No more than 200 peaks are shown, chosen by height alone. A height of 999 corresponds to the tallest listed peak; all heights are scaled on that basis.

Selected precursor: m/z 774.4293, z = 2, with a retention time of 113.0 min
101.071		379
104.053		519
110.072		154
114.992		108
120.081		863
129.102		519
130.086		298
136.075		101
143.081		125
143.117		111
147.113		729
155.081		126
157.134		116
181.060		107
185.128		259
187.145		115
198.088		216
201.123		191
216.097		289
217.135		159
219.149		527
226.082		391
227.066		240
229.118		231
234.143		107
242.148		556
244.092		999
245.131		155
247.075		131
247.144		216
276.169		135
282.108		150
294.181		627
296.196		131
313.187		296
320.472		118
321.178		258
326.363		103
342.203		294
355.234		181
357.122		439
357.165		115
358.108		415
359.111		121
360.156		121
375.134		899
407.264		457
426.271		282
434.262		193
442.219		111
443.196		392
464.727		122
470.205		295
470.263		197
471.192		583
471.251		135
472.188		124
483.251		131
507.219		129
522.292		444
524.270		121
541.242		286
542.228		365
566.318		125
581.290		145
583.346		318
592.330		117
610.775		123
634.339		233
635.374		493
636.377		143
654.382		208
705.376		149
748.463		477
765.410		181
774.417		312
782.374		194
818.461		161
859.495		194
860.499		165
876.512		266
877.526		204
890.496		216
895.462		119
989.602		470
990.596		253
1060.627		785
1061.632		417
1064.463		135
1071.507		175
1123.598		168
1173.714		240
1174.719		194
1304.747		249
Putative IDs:
#1 QDMLALQIIDLFK (prob. 99%)
PTMs: none | Formula: C71H118N16O20S | Share of listed intensity explained: 72% | Bonds covered: 11 of 12 | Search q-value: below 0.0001 | Measured neutral mass: 1546.844 Da
Assigned peaks: 147.11 y1 +K, 294.18 y2 +F, 407.26 y3 +L, 522.29 y4 +D, 635.37 y5 +I, 748.46 y6 +I, 876.51 y7 +Q, 989.60 y8 +L, 1060.63 y9 +A, 1173.71 y10 +L, 1304.75 y11 +M, 244.09 b2 +QD, 375.13 b3 +M, 129.10 y1-H2O, 130.09 y1-NH3, 276.17 y2-H2O, 859.50 y7-NH3, 226.08 b2-H2O, 227.07 b2-NH3, 357.12 b3-H2O, 358.11 b3-NH3, 470.21 b4-H2O, 471.19 b4-NH3, 541.24 b5-H2O, 542.23 b5-NH3, 782.37 b7-H2O, 895.46 b8-H2O, 1123.60 b10-H2O, 101.07 a1, 216.10 a2, 765.41 p-H2O++, 157.13 internal LA-CO, 185.13 internal LA, 201.12 internal ID-CO, 217.14 internal ML-CO, 229.12 internal ID, 242.15 internal LQ, 245.13 internal ML, 247.08 internal DM, 313.19 internal ALQ, 342.20 internal IID, 355.23 internal LQI, 360.16 internal DML, 426.27 internal LALQ, 470.26 internal QIID, 104.05 M immonium, 120.08 F immonium, 359.11 b3-NH3 iso1, 636.38 y5 iso1, 860.50 y7-NH3 iso1, 1061.63 y9 iso1, 1174.72 y10 iso1

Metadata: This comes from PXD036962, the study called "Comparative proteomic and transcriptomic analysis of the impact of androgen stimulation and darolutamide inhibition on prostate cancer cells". Sample: Homo sapiens. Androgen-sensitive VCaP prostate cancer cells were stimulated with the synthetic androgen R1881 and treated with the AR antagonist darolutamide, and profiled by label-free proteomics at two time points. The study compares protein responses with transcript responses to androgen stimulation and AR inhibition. Conditions of this sample: strain: VCaP; material: prostate cancer cell line. Digestion enzyme: trypsin. The peptide ions were fragmented by HCD; the mass spectrometer was Q Exactive Plus.